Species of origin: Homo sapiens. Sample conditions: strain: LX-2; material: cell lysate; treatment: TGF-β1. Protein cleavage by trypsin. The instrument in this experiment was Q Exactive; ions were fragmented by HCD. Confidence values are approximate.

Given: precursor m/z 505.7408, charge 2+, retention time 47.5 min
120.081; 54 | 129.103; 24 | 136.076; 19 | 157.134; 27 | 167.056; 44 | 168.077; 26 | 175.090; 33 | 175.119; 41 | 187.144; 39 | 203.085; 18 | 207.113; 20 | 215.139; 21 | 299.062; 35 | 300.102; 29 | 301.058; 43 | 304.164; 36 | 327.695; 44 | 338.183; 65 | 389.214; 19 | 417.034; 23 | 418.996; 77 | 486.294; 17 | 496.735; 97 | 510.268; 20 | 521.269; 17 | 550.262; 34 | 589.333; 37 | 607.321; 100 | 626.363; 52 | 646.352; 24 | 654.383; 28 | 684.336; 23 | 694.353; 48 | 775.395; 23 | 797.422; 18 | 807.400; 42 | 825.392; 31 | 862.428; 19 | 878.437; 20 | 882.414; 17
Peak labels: [(120.081, "Imm-F"), (168.077, "b2-H2O"), (175.119, "y1"), (300.102, "b3-NH3"), (304.164, "y5²⁺"), (496.735, "p-H2O²⁺"), (510.268, "y4"), (607.321, "y5"), (694.353, "y6"), (825.392, "y7"), (882.414, "y8")]
Best candidate: QGMSPTFSR
How sure: confident, 99%
PTMs: none
Chemical formula: C42H67N13O14S
Mass error: +1.9 ppm
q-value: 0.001
Taxon: Homo sapiens
Precursor neutral mass: 1009.467 Da